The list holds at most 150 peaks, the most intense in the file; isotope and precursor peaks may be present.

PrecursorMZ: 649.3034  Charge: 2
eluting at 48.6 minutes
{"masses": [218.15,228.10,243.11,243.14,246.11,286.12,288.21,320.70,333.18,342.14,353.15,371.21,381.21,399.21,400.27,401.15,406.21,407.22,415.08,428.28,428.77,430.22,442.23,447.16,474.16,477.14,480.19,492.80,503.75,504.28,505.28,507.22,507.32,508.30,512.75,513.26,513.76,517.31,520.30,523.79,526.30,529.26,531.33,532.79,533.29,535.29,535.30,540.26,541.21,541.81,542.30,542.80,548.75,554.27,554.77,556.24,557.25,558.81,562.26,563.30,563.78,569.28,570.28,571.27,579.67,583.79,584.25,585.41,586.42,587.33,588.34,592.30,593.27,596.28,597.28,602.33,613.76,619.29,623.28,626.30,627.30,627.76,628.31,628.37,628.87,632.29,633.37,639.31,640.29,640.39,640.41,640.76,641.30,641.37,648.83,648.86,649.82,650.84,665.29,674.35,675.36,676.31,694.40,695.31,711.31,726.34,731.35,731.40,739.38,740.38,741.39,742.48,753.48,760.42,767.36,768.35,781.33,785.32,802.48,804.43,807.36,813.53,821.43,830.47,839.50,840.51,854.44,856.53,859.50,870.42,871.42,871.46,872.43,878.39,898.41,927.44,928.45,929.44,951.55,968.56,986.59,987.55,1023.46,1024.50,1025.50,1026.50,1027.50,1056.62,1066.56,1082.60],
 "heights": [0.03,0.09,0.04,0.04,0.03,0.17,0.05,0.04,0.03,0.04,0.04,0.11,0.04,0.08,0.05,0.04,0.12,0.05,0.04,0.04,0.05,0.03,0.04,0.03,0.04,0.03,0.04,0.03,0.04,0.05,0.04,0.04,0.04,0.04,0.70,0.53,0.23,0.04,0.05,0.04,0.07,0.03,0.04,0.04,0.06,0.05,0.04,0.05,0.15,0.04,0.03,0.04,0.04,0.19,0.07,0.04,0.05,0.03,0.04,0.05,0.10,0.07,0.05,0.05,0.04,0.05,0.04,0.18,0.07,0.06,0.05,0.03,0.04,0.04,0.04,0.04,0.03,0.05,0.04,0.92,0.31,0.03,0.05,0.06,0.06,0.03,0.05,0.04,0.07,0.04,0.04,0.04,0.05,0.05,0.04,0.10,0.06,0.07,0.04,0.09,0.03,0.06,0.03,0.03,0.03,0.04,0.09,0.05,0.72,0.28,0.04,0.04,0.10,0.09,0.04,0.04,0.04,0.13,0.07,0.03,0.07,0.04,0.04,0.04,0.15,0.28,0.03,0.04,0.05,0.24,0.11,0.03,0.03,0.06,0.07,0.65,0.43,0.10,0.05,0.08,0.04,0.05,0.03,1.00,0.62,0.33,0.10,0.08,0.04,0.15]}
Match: DGTPGMIGYGMAK (99%)
Chemical formula: C55H88N14O18S2 | Share of listed intensity explained: 58% | Protein match: Dihydropteridine reductase (QDPR, P09417) | Taxon: Homo sapiens
Fragment matches: y2 218.15 | a3 246.11 | internal PGM 286.12 | b4-H2O 353.15 | internal PGMI 399.21 | y4 406.21 | y4 isotope 407.22 | y10++ 512.75 | y10++ isotope 513.26 | y10++ 2nd isotope 513.76 | b6-H2O 541.21 | y11-H2O++ 554.27 | y11-H2O++ isotope 554.77 | y5 569.28 | y6 626.30 | y6 isotope 627.30 | y6 2nd isotope 628.31 | p-H2O++ 640.29 | b8-H2O 711.31 | y7 739.38 | y7 isotope 740.38 | y7 2nd isotope 741.39 | y8 870.42 | y8 isotope 871.42 | y8 2nd isotope 872.43 | y9 927.44 | y9 isotope 928.45 | y9 2nd isotope 929.44 | y10 1024.50 | y10 isotope 1025.50 | y10 2nd isotope 1026.50 | y10 3rd isotope 1027.50

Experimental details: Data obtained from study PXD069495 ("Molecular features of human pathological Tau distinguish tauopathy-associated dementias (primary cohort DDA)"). The sample analysed here came from Homo sapiens. Experimental condition: material: cerebral cortex; clinical group: Alzheimer disease; extract: sarkosyl-insoluble fraction. The proteins underwent trypsin digestion. Data acquired on timsTOF Pro.